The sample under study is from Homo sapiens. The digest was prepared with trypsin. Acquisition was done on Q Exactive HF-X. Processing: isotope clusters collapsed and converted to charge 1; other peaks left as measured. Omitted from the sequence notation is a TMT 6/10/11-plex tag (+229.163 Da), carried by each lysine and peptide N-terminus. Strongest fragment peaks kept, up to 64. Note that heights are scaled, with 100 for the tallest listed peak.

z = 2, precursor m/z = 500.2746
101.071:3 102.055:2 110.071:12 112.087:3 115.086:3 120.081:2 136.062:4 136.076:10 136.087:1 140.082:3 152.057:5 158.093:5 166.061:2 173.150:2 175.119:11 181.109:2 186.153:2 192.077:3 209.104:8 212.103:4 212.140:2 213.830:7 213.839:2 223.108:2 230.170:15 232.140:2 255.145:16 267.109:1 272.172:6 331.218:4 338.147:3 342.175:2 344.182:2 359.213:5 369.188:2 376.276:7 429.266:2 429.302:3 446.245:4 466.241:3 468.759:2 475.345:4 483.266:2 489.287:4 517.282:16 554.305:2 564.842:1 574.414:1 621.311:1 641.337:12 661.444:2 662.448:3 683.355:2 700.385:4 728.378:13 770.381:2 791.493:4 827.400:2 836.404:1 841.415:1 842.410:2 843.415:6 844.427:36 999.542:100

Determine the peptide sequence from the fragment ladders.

The precursor appears at m/z 500.2746 with charge 2+; its neutral mass is 998.535 Da.

y series (read from the C-terminus; start 19.018, water plus a proton):
y1 175.119: +156.101 = R
y2 272.172: +97.053 = P
y4 483.266: +211.094 = a gap that fits N + P (order open)
y5 554.305: +71.039 = A
y6 641.337: +87.032 = S
Whole peptide (MH+) minus the last y ion: 358.20 = E with the terminal +229.16

b-ion series, N-terminus onward, starting at 1.007 (a proton):
b1 359.213: +358.206 = E with the terminal +229.16
b2 446.245: +87.032 = S
b3 517.282: +71.037 = A
b5 728.378: +211.096 = a gap that fits N + P (order open)
Between the last b ion and the whole peptide (MH+ - H2O): 253.15 = a gap that fits P + R (order open)

What the steps support is ESA[211.096]PR; they leave the rest open.

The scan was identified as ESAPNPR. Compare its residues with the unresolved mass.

211.096 Da is PN, whose residues add up to 211.096.
Peptide mass: 998.535 Da (calculated).

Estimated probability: 0.95
Marked peaks: {"y1": 175.119, "y2": 272.172, "y4": 483.266, "y5": 554.305, "y6": 641.337, "b1": 359.213, "b2": 446.245, "b3": 517.282, "b5": 728.378, "y1-NH3": 158.093, "y2-NH3": 255.145, "y3-NH3": 369.188, "y4-NH3": 466.241, "a1": 331.218, "a3": 489.287, "a5": 700.385, "p": 999.542, "imm E": 102.055, "imm R-NH3": 112.087, "whole tag": 230.170}